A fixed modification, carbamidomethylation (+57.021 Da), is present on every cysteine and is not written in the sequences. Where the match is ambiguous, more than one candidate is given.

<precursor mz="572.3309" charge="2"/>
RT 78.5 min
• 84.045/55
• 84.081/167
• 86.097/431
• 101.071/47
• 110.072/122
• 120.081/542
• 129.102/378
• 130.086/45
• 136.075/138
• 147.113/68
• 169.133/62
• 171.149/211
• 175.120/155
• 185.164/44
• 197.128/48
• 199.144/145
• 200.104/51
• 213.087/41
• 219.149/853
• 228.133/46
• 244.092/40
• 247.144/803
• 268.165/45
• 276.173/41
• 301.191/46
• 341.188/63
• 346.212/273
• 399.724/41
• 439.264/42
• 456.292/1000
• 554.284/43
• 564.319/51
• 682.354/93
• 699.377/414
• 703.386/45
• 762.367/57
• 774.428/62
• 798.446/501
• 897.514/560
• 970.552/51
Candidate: FVVVQDPALR
Confidence: 99%
Modifications: none | Molecular formula: C53H86N14O14 | Calculated monoisotopic mass: 1142.6448 Da | Error: +2.1 ppm | Explained intensity: 80% | Bond coverage: 5 of 9 | Precursor neutral mass: 1142.647 Da | Stretches of unproven order: F1-V2, Q5-D6, P7-L9
Assignments: 456.292 -> y4 | 219.149 -> a2 | 247.144 -> b2 | 897.514 -> y8 | 120.081 -> immonium F | 798.446 -> y7 | 86.097 -> immonium L/I | 699.377 -> y6 | 346.212 -> b3 | 171.149 -> int(VV-CO) | 175.120 -> y1 | 199.144 -> int(VV) | 682.354 -> y6-NH3 | 341.188 -> y6-H2O^2 | 84.045 -> immonium Q-NH3 | 101.071 -> immonium Q | 228.133 -> int(VQ) | 439.264 -> y4-NH3 | 213.087 -> int(DP) | 399.724 -> y7^2 | 244.092 -> int(QD)

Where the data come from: The biological material was derived from Bacillus atrophaeus ATCC 9372. Recorded for this sample: strain: ATCC 9372; material: spores; extract: SDS-PAGE single band, trypsin digest. Enzymatic digestion was performed using trypsin. Instrument = Q Exactive HF.